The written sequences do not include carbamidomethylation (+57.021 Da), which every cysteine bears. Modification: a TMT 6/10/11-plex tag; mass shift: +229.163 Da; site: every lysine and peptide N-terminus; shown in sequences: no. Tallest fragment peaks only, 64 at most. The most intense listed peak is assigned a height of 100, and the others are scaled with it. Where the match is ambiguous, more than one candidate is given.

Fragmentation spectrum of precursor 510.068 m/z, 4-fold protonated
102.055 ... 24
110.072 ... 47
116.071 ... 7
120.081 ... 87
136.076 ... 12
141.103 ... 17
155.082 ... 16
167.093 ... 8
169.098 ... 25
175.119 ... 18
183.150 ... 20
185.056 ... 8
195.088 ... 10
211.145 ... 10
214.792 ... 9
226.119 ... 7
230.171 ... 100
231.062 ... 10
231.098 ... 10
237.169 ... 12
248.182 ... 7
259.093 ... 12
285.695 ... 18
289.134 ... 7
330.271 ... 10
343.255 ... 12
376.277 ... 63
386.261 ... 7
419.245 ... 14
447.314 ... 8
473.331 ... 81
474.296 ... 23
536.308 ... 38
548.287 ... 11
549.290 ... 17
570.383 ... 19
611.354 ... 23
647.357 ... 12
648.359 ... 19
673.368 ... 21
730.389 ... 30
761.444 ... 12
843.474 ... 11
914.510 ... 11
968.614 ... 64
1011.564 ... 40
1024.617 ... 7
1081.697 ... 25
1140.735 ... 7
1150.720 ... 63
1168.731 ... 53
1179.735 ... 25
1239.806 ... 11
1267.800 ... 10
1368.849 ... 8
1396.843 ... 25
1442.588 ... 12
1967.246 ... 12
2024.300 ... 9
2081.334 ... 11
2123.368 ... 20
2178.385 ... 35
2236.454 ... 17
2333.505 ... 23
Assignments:
102.055 → immonium E
110.072 → immonium H
230.171 → tag ion
237.169 → y2++
285.695 → y3++
343.255 → b1+
376.277 → y1+
473.331 → y2+
474.296 → b2+
570.383 → y3+
611.354 → b3+
968.614 → b4+
1081.697 → b5+
1140.735 → a6+
1150.720 → b6-H2O+
1168.731 → b6+
1239.806 → a7+
1267.800 → b7+
1368.849 → a8+
1396.843 → b8+
Sequences that fit:
* LMHKLSVEAPPK (confidence 99%)
Mods: only the fixed ones
Elemental formula: C85[13C]12H164N19[15N]3O22S
Share of listed intensity explained: 48%
Cleavages seen: 11 of 11
Measured neutral mass: 2036.243 Da
Order not shown by the fragments: none

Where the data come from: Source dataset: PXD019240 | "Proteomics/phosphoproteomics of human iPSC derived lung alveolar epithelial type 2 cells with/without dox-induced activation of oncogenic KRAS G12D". Organism(s): Homo sapiens. Sample conditions: strain: iPSC line with NKX2-1 GFP and SFTPC tdTomato reporters; material: iPSC-derived alveolar epithelial type 2 cells; genotype: doxycycline-inducible KRAS G12D in AAVS1; extract: whole proteome; tmt mix: doxycycline vs vehicle. The proteins were cleaved with trypsin. Run on Q Exactive HF-X. Multiply charged fragments may be listed at their singly charged m/z, since the data were charge-deconvoluted.